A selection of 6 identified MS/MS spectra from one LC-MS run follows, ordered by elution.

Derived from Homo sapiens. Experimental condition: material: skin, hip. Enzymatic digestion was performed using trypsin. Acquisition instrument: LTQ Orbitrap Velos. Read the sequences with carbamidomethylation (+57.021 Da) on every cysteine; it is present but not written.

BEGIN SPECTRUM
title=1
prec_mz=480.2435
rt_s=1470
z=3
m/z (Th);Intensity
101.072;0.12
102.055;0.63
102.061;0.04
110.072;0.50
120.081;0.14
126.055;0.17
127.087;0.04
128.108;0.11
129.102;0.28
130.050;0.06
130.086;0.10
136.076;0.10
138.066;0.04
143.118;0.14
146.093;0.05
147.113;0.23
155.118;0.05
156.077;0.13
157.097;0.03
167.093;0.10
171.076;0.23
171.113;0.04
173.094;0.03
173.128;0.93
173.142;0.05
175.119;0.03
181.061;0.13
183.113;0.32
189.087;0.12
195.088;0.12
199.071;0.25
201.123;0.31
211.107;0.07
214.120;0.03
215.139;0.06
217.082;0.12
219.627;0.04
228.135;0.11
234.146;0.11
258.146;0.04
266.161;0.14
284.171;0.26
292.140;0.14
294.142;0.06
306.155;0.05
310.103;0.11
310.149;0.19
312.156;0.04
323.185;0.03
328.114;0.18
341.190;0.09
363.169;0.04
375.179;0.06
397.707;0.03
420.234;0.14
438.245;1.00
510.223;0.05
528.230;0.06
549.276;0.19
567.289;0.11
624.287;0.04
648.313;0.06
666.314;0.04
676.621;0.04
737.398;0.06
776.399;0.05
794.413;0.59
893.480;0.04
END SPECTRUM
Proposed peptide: ESEVTVGGLEPGHK
Confidence in the match: firm, 99%
Mass error: -0.9 ppm
Explained intensity: 75%
Protein's organism: Homo sapiens
Order not fixed by the main ion series: E1-S2, E3-T5, G8-L9
Assigned peaks: y4+ (438.25), internal VT-CO (173.13), a1+ (102.06), y8+ (794.41), imm H (110.07), internal VT-H2O (183.11), internal VT (201.12), y1-H2O+ (129.10), y2+ (284.17), b2-H2O+ (199.07), y1+ (147.11), y5-H2O+ (549.28), b3-H2O+ (328.11), y2-H2O+ (266.16), internal GL-CO (143.12), internal PGH (292.14), y4-H2O+ (420.23), a2+ (189.09), b2+ (217.08), internal GH (195.09), internal GGL (228.14), y5+ (567.29), y1-NH3+ (130.09), internal GH-CO (167.09), y3+ (341.19), y7+ (737.40), b5-H2O+ (528.23), y8-H2O+ (776.40), internal TVG (258.15), internal GL (171.11), y9+ (893.48), y4++ (219.63), y8++ (397.71), internal VGG (214.12), internal VG (157.10)

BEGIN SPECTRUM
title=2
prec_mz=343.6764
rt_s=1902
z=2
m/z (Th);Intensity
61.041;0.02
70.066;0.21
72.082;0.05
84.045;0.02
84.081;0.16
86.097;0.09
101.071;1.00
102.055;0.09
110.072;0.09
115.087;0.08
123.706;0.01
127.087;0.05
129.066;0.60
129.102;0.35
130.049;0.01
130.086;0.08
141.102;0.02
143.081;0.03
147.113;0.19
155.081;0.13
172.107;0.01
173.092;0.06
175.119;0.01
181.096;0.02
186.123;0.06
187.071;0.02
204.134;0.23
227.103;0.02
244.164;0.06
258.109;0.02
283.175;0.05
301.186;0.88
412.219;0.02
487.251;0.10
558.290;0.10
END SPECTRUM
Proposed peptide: GAAGEPGK
Confidence in the match: firm, 99%
Mass error: -1.8 ppm
Explained intensity: 91%
Protein's organism: Homo sapiens
Order not fixed by the main ion series: G1-A2, G4-E5
Assigned peaks: a2+ (101.07), y3+ (301.19), b2+ (129.07), y1-H2O+ (129.10), y2+ (204.13), imm P (70.07), y1+ (147.11), imm K-NH3 (84.08), internal PG (155.08), y6+ (558.29), y5+ (487.25), imm E (102.06), y1-NH3+ (130.09), internal AA-CO (115.09), y2-H2O+ (186.12), y3-H2O+ (283.18), internal PG-CO (127.09), internal AA (143.08), imm E-H2O (84.05), y4-H2O+ (412.22), internal GE (187.07), internal AGE (258.11), internal EP (227.10), a3+ (172.11)

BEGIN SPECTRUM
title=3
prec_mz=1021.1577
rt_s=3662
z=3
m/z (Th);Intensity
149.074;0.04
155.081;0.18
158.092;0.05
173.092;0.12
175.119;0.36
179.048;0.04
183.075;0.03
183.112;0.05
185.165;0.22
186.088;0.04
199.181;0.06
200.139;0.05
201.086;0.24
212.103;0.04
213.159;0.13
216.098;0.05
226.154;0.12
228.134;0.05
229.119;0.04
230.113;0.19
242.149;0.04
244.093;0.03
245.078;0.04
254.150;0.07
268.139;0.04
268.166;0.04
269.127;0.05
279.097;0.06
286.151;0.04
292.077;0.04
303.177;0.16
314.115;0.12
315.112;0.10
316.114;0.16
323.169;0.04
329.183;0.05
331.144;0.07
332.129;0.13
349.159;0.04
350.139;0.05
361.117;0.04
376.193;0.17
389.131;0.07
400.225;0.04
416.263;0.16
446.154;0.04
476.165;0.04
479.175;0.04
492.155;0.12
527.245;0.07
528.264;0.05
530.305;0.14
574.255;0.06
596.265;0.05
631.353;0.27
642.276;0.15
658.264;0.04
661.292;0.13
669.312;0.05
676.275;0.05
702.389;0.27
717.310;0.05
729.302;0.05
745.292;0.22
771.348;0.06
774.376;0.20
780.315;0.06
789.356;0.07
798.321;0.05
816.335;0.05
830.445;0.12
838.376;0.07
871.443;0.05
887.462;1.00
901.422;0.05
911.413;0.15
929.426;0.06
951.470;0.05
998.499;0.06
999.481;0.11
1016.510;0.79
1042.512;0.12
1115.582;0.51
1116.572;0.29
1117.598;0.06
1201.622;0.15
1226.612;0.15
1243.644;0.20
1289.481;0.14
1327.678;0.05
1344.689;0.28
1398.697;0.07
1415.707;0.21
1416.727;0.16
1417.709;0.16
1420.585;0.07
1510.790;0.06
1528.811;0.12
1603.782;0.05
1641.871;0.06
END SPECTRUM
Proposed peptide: EAMCPGVSGEDSSLLLATQVEGQATNLQR
Confidence in the match: firm, 99%
Mass error: +0.7 ppm
Explained intensity: 65%
Protein's organism: Homo sapiens
Order not fixed by the main ion series: E1-A2, P5-V7, S8-L14
Assigned peaks: y8+ (887.46), y9+ (1016.51), y10+ (1115.58), y1+ (175.12), y12+ (1344.69), y5+ (631.35), y6+ (702.39), b2+ (201.09), b7+ (745.29), y13+ (1415.71), y11+ (1243.64), internal TQ (230.11), internal PG (155.08), y3+ (416.26), y2+ (303.18), y11-NH3+ (1226.61), b13-H2O+ (1289.48), y4+ (530.31), b3+ (332.13), b3-H2O+ (314.12), b4+ (492.16), y14+ (1528.81), a2+ (173.09), y7+ (830.45), y9-NH3+ (999.48), internal CPG (315.11), internal MCP (389.13), b14+ (1420.59), internal PGVSGE (527.25), internal PGV (254.15), y13-NH3+ (1398.70), y15+ (1641.87), y9-H2O+ (998.50), y14-H2O+ (1510.79), internal TN (216.10), internal TQV (329.18), a7+ (717.31), internal QV (228.13), y12-NH3+ (1327.68), internal QV-CO (200.14), y1-NH3+ (158.09), internal ED (245.08), y2-NH3+ (286.15), internal MCPG (446.15), internal TQ-H2O (212.10), internal VE (229.12), internal GQ (186.09), internal MC (292.08), internal LQ (242.15), b2-H2O+ (183.08)

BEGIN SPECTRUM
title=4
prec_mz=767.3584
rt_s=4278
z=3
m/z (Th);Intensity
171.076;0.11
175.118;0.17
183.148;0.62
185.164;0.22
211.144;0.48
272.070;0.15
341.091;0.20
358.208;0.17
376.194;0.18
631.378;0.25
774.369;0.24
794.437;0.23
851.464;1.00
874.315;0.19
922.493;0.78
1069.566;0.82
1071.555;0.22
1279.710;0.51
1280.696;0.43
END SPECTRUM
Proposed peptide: ECCQSNLEPLFAGYIETLR
Confidence in the match: good, 90%
Mass error: -3.4 ppm
Explained intensity: 75%
Protein's organism: Homo sapiens
Order not fixed by the main ion series: E1-E8, P9-L10, I15-L18
Assigned peaks: y7+ (851.46), y9+ (1069.57), y8+ (922.49), internal PL-CO (183.15), y11+ (1279.71), internal PL (211.14), y5+ (631.38), y6+ (794.44), b7-H2O+ (874.32), y1+ (175.12), b2-H2O+ (272.07)

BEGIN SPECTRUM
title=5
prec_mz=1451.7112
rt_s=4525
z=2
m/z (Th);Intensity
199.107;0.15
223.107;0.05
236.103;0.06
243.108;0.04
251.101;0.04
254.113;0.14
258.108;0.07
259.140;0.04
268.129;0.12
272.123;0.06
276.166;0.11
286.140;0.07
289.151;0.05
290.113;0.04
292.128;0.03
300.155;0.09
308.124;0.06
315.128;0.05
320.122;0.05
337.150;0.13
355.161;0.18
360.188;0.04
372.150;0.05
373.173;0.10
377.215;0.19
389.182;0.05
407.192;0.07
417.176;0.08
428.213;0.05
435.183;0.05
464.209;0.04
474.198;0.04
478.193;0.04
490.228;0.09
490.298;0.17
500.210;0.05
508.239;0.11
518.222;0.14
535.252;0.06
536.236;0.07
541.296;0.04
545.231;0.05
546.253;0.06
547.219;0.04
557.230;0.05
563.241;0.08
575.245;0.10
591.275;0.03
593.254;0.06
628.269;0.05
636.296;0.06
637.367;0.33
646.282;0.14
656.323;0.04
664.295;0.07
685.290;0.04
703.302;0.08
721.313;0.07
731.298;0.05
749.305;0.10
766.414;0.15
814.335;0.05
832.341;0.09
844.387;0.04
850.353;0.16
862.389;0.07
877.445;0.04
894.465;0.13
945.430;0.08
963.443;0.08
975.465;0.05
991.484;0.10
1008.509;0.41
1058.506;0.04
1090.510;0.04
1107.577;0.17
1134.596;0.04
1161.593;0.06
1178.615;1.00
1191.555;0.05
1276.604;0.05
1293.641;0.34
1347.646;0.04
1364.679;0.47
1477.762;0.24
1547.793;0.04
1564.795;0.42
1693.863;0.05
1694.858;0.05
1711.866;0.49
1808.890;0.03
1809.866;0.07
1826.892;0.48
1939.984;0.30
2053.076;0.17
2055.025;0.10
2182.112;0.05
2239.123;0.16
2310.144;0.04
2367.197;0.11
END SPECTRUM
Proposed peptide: TPSSYGAGELLDFSLADAVNQEFLTTR
Confidence in the match: firm, 99%
Mass error: +1.6 ppm
Explained intensity: 82%
Protein's organism: Homo sapiens
Order not fixed by the main ion series: T1-P2, T26-R27
Assigned peaks: y10+ (1178.62), y15+ (1711.87), y16+ (1826.89), y12+ (1364.68), y14+ (1564.80), y8+ (1008.51), y11+ (1293.64), y5+ (637.37), y17+ (1939.98), y13+ (1477.76), y3+ (377.22), b4-H2O+ (355.16), y18+ (2053.08), y9+ (1107.58), y4+ (490.30), y20+ (2239.12), b9+ (850.35), b2+ (199.11), y6+ (766.41), b5-H2O+ (518.22), internal PSS-H2O (254.11), b7-H2O+ (646.28), y7+ (894.47), b3-H2O+ (268.13), y22+ (2367.20), a5+ (508.24), y2+ (276.17), y8-NH3+ (991.48), b6-H2O+ (575.25), b4+ (373.17), internal GEL (300.16), b9-H2O+ (832.34), b10-H2O+ (945.43), b8-H2O+ (703.30), b10+ (963.44), b5+ (536.24), b7+ (664.30), internal QE (258.11), y16-NH3+ (1809.87), b8+ (721.31), b3+ (286.14), y10-NH3+ (1161.59), b6+ (593.25), internal SYG (308.12), internal PSS (272.12), a7+ (636.30), internal NQE (372.15), y15-H2O+ iso1 (1694.86), internal SY-CO (223.11), y19+ (2182.11), b12+ (1191.56), y11-NH3+ (1276.60), y15-H2O+ (1693.86), internal GAGE (315.13), y7-NH3+ (877.45), internal SY (251.10), y3-NH3+ (360.19), y21+ (2310.14), y2-NH3+ (259.14), internal NQ (243.11), b11-H2O+ (1058.51), internal SYG-H2O (290.11), y12-NH3+ (1347.65), y16-H2O+ (1808.89), internal YGA (292.13)

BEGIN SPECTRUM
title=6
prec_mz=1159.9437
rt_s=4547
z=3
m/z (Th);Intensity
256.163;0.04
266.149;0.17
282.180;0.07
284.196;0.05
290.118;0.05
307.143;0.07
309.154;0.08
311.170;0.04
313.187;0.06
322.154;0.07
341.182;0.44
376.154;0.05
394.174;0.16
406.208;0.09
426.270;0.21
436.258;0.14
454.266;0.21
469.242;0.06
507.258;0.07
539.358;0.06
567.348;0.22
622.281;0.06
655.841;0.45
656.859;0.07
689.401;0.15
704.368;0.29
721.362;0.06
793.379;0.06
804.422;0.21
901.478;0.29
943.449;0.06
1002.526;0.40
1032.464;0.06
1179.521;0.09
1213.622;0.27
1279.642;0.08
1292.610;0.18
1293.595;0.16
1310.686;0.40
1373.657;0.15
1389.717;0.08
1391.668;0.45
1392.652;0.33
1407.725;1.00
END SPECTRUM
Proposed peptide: WYVTGPGGVDM[+15.9949]LVPSVGLIIPPPNPLAVDLSCK
Confidence in the match: good, 90%
Mass error: +0.1 ppm
Explained intensity: 72%
Protein's organism: Homo sapiens
Order not fixed by the main ion series: W1-D10, P14-I20, P23-N24, P25-A27, C32-K33
Assigned peaks: y13+ (1407.73), b13+ (1391.67), y12++ (655.84), internal PSVG (341.18), y12+ (1310.69), y9+ (1002.53), y13++ (704.37), y11+ (1213.62), internal PSVGLI (567.35), internal PSVGL (454.27), b12+ (1292.61), y3+ (394.17), b13-H2O+ (1373.66), internal PPPN (406.21), b11+ (1179.52), internal PPN (309.15), y13-H2O+ (1389.72), y4+ (507.26), y2+ (307.14), a2+ (322.15), internal PLA (282.18), y6+ (721.36), y5+ (622.28), b10+ (1032.46), internal GLI (284.20), internal DM[+15.9949]L (376.15), y2-NH3+ (290.12), internal PGGV (311.17)